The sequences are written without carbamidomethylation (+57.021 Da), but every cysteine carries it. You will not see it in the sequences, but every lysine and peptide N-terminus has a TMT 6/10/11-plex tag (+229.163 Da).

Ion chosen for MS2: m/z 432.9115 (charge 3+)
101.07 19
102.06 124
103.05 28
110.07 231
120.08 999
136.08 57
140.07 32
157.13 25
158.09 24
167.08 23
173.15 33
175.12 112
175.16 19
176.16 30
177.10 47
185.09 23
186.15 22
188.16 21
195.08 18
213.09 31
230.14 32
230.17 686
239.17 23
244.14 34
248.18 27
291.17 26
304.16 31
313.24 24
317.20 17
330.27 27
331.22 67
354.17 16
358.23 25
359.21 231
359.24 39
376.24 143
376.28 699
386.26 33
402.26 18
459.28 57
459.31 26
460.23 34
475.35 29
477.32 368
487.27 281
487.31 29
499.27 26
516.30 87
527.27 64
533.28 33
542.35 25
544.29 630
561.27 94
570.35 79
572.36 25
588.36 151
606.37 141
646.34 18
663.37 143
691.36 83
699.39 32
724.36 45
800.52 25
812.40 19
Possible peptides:
* EQGFETK (near certain, 99%)
Calculated mass: 1295.7127 Da | Precursor error: -0.0 ppm | Share of listed intensity explained: 73% | Backbone bonds with an ion: 6 of 6 | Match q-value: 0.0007 | Species: Homo sapiens
Annotated peaks:
101.07 19 imm Q
102.06 124 imm E
103.05 28 n/a
110.07 231 n/a
120.08 999 imm F
136.08 57 n/a
140.07 32 n/a
157.13 25 n/a
158.09 24 n/a
167.08 23 n/a
173.15 33 n/a
175.12 112 n/a
175.16 19 n/a
176.16 30 n/a
177.10 47 n/a
185.09 23 n/a
186.15 22 n/a
188.16 21 n/a
195.08 18 n/a
213.09 31 n/a
230.14 32 n/a
230.17 686 whole tag
239.17 23 y2^2+
244.14 34 n/a
248.18 27 n/a
291.17 26 n/a
304.16 31 n/a
313.24 24 n/a
317.20 17 n/a
330.27 27 n/a
331.22 67 a1
354.17 16 n/a
358.23 25 n/a
359.21 231 b1
359.24 39 n/a
376.24 143 n/a
376.28 699 y1
386.26 33 n/a
402.26 18 n/a
459.28 57 a2
459.31 26 y2-H2O
460.23 34 n/a
475.35 29 n/a
477.32 368 y2
487.27 281 b2
487.31 29 n/a
499.27 26 n/a
516.30 87 a3
527.27 64 b3-NH3
533.28 33 n/a
542.35 25 n/a
544.29 630 b3
561.27 94 n/a
570.35 79 n/a
572.36 25 n/a
588.36 151 y3-H2O
606.37 141 y3
646.34 18 n/a
663.37 143 a4
691.36 83 b4
699.39 32 n/a
724.36 45 n/a
800.52 25 n/a
812.40 19 n/a

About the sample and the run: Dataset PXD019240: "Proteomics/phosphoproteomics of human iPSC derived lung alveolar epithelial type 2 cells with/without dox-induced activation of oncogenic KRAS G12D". Derived from Homo sapiens. Recorded for this sample: strain: iPSC line with NKX2-1 GFP and SFTPC tdTomato reporters; material: iPSC-derived alveolar epithelial type 2 cells; genotype: doxycycline-inducible KRAS G12D in AAVS1; extract: whole proteome; tmt mix: doxycycline vs vehicle. The sample was digested using trypsin. The peptides were measured on Q Exactive HF-X. Fragments with a clear isotope pattern were recalculated as singly charged ions.